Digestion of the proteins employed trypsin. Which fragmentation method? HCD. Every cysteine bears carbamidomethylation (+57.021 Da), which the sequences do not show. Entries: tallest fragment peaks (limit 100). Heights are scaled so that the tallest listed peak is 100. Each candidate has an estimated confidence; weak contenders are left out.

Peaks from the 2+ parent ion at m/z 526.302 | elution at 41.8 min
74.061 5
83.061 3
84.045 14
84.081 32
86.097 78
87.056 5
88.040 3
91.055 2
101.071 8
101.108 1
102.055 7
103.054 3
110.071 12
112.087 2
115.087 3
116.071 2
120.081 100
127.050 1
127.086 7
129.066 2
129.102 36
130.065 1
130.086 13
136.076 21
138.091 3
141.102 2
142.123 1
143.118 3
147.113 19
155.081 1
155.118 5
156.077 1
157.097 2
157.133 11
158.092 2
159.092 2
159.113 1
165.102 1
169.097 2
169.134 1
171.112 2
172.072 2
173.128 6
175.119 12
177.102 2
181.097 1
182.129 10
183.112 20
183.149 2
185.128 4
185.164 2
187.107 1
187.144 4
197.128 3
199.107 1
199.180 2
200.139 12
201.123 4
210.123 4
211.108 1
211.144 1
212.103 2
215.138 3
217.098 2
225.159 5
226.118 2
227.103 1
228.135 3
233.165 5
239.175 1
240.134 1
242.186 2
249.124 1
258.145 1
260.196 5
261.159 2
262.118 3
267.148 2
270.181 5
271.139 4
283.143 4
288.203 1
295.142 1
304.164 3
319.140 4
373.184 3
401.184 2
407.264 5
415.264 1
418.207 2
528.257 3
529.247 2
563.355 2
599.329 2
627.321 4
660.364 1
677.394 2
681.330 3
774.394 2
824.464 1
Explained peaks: y1 +K at 147.113, y2 +L at 260.196, y3 +F at 407.264, y5 +GV at 563.355, y6 +N at 677.394, y7 +F at 824.464, b2 +QV at 228.135, y1-H2O at 129.102, y1-NH3 at 130.086, y2-H2O at 242.186, y6-NH3 at 660.364, b2-H2O at 210.123, b2-NH3 at 211.108, b5-H2O at 528.257, b6-H2O at 627.321, b7-H2O at 774.394, a1 at 101.071, a2 at 200.139, internal-GV at 157.097, internal-NG at 172.072, internal-FL-CO at 233.165, internal-FL at 261.159, internal-FN at 262.118, internal-NGV at 271.139, internal-GVF at 304.164, internal-FNG at 319.140, internal-VFNG at 418.207, Q-NH3 immonium at 84.045, K-NH3 immonium at 84.081, L/I immonium at 86.097, N immonium at 87.056, K immonium at 101.108, F immonium at 120.081
Hits: {"QVFNGVFLK": "confident, 99%"}
Monoisotopic mass: 1050.5862 Da; Bond coverage: 6 of 8; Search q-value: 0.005; Observed mass: 1050.589 Da